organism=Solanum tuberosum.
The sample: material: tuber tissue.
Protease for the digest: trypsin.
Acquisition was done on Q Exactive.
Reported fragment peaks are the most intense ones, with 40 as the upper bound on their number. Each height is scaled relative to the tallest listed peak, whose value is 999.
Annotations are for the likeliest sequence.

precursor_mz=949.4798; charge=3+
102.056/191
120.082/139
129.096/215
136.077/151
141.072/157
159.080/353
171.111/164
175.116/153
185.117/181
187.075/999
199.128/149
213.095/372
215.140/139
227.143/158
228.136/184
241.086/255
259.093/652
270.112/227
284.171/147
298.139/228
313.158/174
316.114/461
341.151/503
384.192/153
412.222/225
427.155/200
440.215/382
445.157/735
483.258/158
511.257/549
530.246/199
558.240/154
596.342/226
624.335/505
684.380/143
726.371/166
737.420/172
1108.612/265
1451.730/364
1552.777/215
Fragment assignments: y6 684.380, y10 1108.612, y13 1451.730, y13^2+ 726.371, y14 1552.777, b3 316.114, b4 445.157, b5 558.240, a5 530.246, internal-GAV 228.136, internal-PDGAV 440.215, immonium E 102.056
Plausible peptides: {"GEEEIPDGAVALITPDMPDVLSHVSVR": 0.90}
Molecular formula: C123H200N32O43S
Calculated monoisotopic mass: 2845.4168 Da
Bond coverage: 7 of 26
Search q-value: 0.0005
Precursor neutral mass: 2845.418 Da